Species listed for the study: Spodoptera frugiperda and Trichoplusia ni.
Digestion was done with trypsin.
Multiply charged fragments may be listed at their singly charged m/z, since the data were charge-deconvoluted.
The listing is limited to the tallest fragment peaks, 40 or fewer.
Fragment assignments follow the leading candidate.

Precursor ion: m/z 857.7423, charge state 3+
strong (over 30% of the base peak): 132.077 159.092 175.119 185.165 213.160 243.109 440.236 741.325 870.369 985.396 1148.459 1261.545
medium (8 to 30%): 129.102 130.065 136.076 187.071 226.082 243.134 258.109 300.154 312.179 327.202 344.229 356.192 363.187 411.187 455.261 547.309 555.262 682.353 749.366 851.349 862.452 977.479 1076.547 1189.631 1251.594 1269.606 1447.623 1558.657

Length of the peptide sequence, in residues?
Residues: 21.

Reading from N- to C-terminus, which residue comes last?
The residue is arginine (R).

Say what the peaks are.
y1+ +R 175.119 | y2+ +H 312.179 | y3+ +Q 440.236 | y4+ +D 555.262 | y6+ +GE 741.325 | y7+ +E 870.369 | y8+ +D 985.396 | y9+ +Y 1148.459 | y10+ +L 1261.545 | y11+ +W 1447.623 | b2+ +LV 213.160 | b3+ +N 327.202 | b4+ +Q 455.261 | y12-NH3+ 1558.657 | a2+ 185.165 | int DA 187.071 | int NQ 243.109 | int LE 243.134 | int EQ 258.109 | int LDA 300.154 | int NQL 356.192 | Imm-Y 136.076 | Imm-W 159.092

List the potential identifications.
LVNQLDALEQWLYDEGEDQHR
Est. probability: 99%
Not ruled out: none close

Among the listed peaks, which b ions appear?
b2, b3 and b4.

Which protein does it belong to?
97 kDa heat shock protein isoform X1 (LOC118263319, A0A9R0E939, Spodoptera frugiperda), residues 664 to 684 (not unique: other genes encoding it, 2).

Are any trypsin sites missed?
No site was missed.

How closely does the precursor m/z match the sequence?
Against the calculated m/z of 857.7419, the error is +0.5 ppm.